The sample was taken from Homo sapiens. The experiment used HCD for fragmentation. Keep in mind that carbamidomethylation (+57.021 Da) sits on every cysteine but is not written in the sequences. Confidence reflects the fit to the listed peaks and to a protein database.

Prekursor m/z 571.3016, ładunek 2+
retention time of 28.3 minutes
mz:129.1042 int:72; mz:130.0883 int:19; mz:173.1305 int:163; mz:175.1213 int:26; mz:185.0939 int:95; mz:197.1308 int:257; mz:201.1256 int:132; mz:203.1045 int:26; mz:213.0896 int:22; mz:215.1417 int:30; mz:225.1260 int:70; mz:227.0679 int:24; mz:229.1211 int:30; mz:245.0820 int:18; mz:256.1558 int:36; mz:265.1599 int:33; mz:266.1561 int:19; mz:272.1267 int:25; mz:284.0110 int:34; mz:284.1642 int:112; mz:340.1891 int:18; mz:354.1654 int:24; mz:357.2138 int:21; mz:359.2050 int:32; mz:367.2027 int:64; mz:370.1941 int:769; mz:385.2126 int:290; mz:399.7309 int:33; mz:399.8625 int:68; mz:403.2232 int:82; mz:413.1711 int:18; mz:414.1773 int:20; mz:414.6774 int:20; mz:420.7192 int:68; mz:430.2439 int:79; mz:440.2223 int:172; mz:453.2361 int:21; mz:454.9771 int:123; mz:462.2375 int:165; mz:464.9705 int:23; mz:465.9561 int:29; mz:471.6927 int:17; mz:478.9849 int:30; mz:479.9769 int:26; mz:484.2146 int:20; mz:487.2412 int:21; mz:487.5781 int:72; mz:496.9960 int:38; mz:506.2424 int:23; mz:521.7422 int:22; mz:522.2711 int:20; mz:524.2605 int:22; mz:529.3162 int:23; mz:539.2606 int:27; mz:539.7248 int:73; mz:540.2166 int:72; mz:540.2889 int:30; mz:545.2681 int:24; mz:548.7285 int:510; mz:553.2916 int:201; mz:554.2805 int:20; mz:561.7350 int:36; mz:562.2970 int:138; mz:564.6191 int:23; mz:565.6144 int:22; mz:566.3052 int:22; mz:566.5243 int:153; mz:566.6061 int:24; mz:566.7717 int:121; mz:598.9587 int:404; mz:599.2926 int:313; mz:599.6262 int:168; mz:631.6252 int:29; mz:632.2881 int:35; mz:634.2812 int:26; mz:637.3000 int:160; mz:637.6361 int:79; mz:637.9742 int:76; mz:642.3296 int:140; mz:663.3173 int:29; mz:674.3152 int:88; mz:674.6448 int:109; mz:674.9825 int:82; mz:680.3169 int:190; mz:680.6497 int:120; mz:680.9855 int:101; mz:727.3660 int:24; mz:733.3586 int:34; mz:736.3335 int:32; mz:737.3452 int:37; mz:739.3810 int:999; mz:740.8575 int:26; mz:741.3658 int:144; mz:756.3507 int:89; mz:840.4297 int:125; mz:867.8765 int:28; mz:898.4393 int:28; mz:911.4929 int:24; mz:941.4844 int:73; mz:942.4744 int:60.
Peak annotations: y1 +R at 175.12, y3 +PS at 359.21, y4 +A at 430.24, y5 +D at 545.27, y6 +P at 642.33, y7 +P at 739.38, y7(2+) at 370.19, y8 +T at 840.43, y8(2+) at 420.72, y9 +T at 941.48, b2 +LS at 201.13, b4 +TT at 403.22, y9-H2O(2+) at 462.24, y10-NH3(2+) at 506.24, b3-H2O at 284.16, b4-H2O at 385.21, a2 at 173.13, precursor-H2O(2+) at 562.30
ID: LSTTPPDAPSR (confidence 0.99)
Theoretical neutral mass: 1140.5775 Da
Protein: Amphoterin-induced protein 3 (AMIGO3, Q86WK7)
Neutral mass: 1140.589 Da